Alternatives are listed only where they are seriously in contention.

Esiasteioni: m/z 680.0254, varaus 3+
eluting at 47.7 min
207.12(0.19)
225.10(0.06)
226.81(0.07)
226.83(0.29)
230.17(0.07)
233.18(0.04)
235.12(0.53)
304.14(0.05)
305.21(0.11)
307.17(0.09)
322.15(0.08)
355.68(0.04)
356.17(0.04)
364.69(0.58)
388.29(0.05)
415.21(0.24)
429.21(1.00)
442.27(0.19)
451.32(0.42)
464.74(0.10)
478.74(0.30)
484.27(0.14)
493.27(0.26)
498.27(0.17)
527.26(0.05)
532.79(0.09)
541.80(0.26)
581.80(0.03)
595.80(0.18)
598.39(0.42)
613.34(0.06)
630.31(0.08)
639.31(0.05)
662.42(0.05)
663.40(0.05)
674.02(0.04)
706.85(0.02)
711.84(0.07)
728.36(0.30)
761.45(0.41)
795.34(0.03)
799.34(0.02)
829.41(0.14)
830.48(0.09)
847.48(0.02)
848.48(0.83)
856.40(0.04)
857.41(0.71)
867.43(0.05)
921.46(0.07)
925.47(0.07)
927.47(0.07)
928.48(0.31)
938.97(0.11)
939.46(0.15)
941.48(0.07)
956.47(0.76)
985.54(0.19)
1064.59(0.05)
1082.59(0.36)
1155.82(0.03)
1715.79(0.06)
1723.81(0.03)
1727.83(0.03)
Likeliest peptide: [TMTpro]-HGNDEVPHSYFK[TMTpro] [very strong, 99%]
Formula: C80[13C]14H138N20[15N]4O26; Monoisotopic mass: 2037.0565 Da; Error: -1.1 ppm; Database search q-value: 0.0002; Order not shown by the fragments: G2-N3
Explained peaks: 451.32 [y1], 598.39 [y2], 761.45 [y3], 848.48 [y4], 985.54 [y5], 493.27 [y5 2+], 1082.59 [y6], 541.80 [y6 2+], 442.27 [b1], 613.34 [b3], 307.17 [b3 2+], 728.36 [b4], 364.69 [b4 2+], 857.41 [b5], 429.21 [b5 2+], 956.47 [b6], 478.74 [b6 2+], 527.26 [b7 2+], 595.80 [b8 2+], 639.31 [b9 2+], 484.27 [y5-H2O 2+], 1064.59 [y6-H2O], 532.79 [y6-H2O 2+], 355.68 [b4-H2O 2+], 356.17 [b4-NH3 2+], 630.31 [b9-H2O 2+], 711.84 [b10-H2O 2+], 829.41 [a5], 928.48 [a6], 674.02 [precursor-H2O 3+], 207.12 [int PH-CO], 225.10 [int HS], 235.12 [int PH], 304.14 [int PHS-H2O], 322.15 [int PHS], 305.21 [whole tag]

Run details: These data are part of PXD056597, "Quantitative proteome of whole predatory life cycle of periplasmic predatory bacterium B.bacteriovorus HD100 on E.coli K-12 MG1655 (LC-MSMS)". Organism(s): Bdellovibrio bacteriovorus HD100. Experimental condition: strain: HD100 and K-12 MG1655; material: cell pellet; genotype: wild type; medium: Ca/HEPES buffer. enzyme=trypsin. The mass spectrometer was Orbitrap Fusion Lumos.